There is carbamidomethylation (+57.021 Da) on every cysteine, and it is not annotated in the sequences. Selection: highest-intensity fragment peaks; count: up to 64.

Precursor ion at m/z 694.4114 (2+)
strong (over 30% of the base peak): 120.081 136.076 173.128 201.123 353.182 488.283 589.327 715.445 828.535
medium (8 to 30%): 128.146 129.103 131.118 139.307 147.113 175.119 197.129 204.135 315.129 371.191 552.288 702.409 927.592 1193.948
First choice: SLTSLALLTGNLGK (0.90)
Mods: none
Molecular formula: C61H110N16O20
Bonds covered: 6 of 13
Marked peaks:
y1-H2O+: 129.10
y1+: 147.11
a2+: 173.13
b2+: 201.12
y2+: 204.14
b4-H2O+: 371.19
y5+: 488.28
y6+: 589.33
y7+: 702.41

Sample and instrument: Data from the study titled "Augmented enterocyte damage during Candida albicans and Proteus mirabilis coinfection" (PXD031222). Species listed for the study: Candida albicans and Proteus mirabilis HI4320. Conditions of this sample: strain: HI4320; medium: KBM cell culture medium; treatment: none (unconditioned medium); time: 5 h. Proteolytic enzyme: trypsin. Mass spectrometer: Q Exactive HF.